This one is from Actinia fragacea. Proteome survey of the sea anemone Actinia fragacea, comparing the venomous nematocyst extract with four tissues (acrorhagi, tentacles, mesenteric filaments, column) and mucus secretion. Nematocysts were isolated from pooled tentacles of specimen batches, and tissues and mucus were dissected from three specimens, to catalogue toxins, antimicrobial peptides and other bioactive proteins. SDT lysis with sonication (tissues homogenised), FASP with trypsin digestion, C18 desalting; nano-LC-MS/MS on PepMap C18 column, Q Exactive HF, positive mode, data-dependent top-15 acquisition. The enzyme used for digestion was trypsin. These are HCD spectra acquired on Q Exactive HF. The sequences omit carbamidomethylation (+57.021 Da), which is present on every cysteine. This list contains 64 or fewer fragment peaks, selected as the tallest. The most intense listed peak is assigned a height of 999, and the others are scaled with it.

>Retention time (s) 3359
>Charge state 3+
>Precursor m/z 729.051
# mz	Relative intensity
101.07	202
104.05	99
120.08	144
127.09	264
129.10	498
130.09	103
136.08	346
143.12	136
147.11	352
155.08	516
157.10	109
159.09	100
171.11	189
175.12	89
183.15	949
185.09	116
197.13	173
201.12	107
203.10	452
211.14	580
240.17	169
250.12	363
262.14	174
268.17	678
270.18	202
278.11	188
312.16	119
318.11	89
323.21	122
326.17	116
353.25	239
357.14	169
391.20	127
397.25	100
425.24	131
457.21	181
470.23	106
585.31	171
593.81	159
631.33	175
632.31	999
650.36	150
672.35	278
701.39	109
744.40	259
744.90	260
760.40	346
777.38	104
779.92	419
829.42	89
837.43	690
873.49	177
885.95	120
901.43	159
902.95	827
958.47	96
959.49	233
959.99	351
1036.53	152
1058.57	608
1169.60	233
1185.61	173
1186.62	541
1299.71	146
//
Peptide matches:
#1 IGPLMDASTIQGQIKPCLDK [almost certain, 99%]
Modifications: only the fixed ones
Theoretical neutral mass: 2184.1283 Da
Explained intensity: 72%
Identified fragments: 147.11 (y1) | 262.14 (y2) | 632.31 (y5) | 760.40 (y6) | 873.49 (y7) | 1058.57 (y9) | 1186.62 (y10) | 593.81 (y10++) | 1299.71 (y11) | 650.36 (y11++) | 744.40 (y13++) | 779.92 (y14++) | 837.43 (y15++) | 902.95 (y16++) | 959.49 (y17++) | 672.35 (y18+++) | 1036.53 (y19++) | 171.11 (b2) | 268.17 (b3) | 129.10 (y1-H2O) | 130.09 (y1-NH3) | 1169.60 (y10-NH3) | 585.31 (y10-NH3++) | 143.12 (a2) | 240.17 (a3) | 127.09 (int GP-CO) | 155.08 (int GP) | 183.15 (int PL-CO) | 211.14 (int PL) | 318.11 (int MDA) | 457.21 (int PLMD) | 101.07 (imm(Q)) | 104.05 (imm(M)) | 744.90 (y13++ isotope) | 959.99 (y17++ isotope)